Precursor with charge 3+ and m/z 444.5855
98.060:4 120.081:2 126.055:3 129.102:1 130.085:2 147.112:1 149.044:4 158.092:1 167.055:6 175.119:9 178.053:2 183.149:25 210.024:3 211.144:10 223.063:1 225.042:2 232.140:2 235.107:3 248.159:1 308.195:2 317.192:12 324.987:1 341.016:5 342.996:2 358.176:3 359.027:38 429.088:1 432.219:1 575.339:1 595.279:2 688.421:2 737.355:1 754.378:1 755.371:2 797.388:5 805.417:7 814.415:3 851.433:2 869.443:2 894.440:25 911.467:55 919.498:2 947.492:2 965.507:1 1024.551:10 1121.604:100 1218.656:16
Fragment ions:
mz,ion
158.09,y1-NH3
175.12,y1
183.15,a2
211.14,b2
308.20,b3
317.19,y3
432.22,y4
595.28,internal-PPRED
797.39,y7-NH3
814.42,y7
894.44,y8-NH3
911.47,y8
1024.55,y9
1121.60,y10
1218.66,y11
Best candidate: LPPLPPREDAAR 0.99
Modifications: none
Formula: C59H98N18O17
Monoisotopic mass: 1330.7357 Da
Error: -0.8 ppm
Explained intensity: 72%
Bonds covered: 8 of 11
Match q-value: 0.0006
Measured neutral mass: 1330.735 Da

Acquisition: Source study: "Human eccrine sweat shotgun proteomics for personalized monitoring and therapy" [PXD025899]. The sample comes from Homo sapiens. Recorded for this sample: material: eccrine sweat; clinical group: healthy. The proteins underwent trypsin digestion. The spectra were recorded on Q Exactive Plus. Fragments with a clear isotope pattern were recalculated as singly charged ions.